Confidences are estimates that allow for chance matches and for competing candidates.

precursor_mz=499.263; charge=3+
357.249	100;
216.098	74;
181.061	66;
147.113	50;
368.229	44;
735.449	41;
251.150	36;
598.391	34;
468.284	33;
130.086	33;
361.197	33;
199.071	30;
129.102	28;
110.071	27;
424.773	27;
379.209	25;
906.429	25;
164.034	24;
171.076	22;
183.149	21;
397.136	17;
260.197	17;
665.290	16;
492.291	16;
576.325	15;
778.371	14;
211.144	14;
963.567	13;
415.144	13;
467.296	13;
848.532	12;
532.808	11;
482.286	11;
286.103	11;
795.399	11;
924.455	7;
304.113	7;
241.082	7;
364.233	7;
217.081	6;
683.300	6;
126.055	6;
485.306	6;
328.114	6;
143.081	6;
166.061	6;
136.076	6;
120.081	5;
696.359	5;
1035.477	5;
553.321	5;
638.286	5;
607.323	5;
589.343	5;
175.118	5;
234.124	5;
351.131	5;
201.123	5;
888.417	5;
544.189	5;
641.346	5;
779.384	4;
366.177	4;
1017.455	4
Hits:
  SQESTDIHLQPLK (very strong, 99%)
Modifications: none
Chemical formula: C64H106N18O23
Matched intensity: 70%
Backbone bonds with an ion: 11 of 12
Protein's organism: Homo sapiens
Matched peaks: y3 (357.249), b2 (216.098), y1 (147.113), y6++ (368.229), y6 (735.449), internal-IH (251.150), y5 (598.391), y4-NH3 (468.284), y1-NH3 (130.086), b2-NH3 (199.071), y1-H2O (129.102), imm H (110.071), y7++ (424.773), internal-HLQ (379.209), internal-PL-CO (183.149), y2 (260.197), internal-IHLQ (492.291), y10++ (576.325), internal-PL (211.144), y8 (963.567), b4-NH3 (415.144), y4-H2O (467.296), y7 (848.532), y9++ (532.808), y8++ (482.286), internal-STD-H2O (286.103), internal-STD (304.113), internal-IHL (364.233), internal-ES (217.081), y4 (485.306), b3-NH3 (328.114), y12-NH3++ (696.359), internal-DIH (366.177)

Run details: The sample comes from Homo sapiens. Peptide fragmentation: HCD.